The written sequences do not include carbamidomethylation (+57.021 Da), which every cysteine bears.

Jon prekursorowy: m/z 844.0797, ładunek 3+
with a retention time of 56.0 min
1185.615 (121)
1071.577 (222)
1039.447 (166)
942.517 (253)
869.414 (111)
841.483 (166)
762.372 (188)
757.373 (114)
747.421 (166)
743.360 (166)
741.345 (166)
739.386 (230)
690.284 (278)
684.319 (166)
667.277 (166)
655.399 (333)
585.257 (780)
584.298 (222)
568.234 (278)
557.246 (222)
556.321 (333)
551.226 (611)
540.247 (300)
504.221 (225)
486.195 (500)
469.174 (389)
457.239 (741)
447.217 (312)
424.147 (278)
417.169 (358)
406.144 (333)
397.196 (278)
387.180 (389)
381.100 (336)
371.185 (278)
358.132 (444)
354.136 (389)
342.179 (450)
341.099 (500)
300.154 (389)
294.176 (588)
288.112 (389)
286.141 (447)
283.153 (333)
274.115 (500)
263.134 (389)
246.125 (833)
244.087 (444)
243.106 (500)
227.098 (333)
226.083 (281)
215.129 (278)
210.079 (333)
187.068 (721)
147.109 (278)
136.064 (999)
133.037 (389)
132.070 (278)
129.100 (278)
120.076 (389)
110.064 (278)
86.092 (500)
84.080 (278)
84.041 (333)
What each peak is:
mz,ion
84.041,E-H2O immonium
84.080,K-NH3 immonium
129.100,y1-H2O
147.109,y1
226.083,b2-NH3
243.106,b2
244.087,internal DGA
286.141,internal GEV
288.112,internal ETG
294.176,y2
341.099,b3-NH3
358.132,b3
387.180,internal TGEV
457.239,y3
469.174,b5-NH3
486.195,b5
556.321,y4
568.234,b6-NH3
584.298,y10-NH3++
585.257,b6
655.399,y5
667.277,b7-NH3
684.319,b7
741.345,b8
942.517,y8
1071.577,y9
Peptide candidates:
1) NQDGAVVGCTALCIETGEVVYFK 0.75
2) NQDGAVVGCTAICIETGEVVYFK 0.25
The sequence fits with Ile and with Leu.

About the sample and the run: Digestion of the proteins employed trypsin.